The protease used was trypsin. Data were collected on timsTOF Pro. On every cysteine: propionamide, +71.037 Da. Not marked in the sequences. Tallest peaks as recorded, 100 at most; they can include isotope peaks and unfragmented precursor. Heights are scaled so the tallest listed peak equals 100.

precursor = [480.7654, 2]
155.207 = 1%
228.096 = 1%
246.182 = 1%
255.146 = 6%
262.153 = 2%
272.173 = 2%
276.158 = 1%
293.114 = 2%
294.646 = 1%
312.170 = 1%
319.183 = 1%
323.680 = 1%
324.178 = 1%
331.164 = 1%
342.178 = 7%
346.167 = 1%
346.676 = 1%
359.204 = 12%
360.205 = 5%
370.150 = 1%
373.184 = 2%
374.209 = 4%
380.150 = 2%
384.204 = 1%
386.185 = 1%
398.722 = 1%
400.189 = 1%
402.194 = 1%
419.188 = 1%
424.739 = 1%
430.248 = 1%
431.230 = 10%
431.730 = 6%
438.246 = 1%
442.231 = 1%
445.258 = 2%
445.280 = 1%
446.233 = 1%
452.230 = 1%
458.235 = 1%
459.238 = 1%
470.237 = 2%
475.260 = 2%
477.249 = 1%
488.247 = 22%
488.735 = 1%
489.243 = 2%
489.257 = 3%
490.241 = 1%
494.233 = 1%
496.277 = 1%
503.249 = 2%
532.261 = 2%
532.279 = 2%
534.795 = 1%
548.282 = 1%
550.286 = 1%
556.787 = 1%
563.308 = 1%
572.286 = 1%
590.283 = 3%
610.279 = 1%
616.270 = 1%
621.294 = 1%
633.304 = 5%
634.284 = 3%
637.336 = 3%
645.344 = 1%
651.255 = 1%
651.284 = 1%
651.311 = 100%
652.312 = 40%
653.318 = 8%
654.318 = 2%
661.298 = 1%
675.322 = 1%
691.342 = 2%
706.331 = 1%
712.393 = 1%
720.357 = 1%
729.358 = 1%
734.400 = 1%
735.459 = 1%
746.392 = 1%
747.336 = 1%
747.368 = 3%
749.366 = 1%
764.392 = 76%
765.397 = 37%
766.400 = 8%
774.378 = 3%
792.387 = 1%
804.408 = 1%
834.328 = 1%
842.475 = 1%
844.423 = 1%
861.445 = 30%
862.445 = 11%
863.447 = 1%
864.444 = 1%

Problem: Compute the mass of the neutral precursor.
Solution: Subtract 1.00728 from the m/z and multiply the result by 2: 959.516 Da.

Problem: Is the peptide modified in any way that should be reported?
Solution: No.

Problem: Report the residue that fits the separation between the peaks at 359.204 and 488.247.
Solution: Gap: 129.043 | Match: glutamate (E) | Residue mass: 129.043

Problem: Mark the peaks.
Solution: 255.146 (y2-NH3); 272.173 (y2); 293.114 (YE internal); 342.178 (y3-NH3); 359.204 (y3); 360.205 (y3 isotope); 374.209 (PLY internal); 431.230 (y7^2+); 431.730 (y7^2+ isotope); 470.237 (y4-H2O); 488.247 (y4); 503.249 (PLYE internal); 590.283 (PLYES internal); 633.304 (y5-H2O); 634.284 (y5-NH3); 651.311 (y5); 652.312 (y5 isotope); 653.318 (y5 2nd isotope); 654.318 (y5 3rd isotope); 746.392 (y6-H2O); 747.368 (y6-NH3); 764.392 (y6); 765.397 (y6 isotope); 766.400 (y6 2nd isotope); 844.423 (y7-NH3); 861.445 (y7); 862.445 (y7 isotope); 863.447 (y7 2nd isotope); 864.444 (y7 3rd isotope)

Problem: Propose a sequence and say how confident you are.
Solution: VPLYESPR [99%]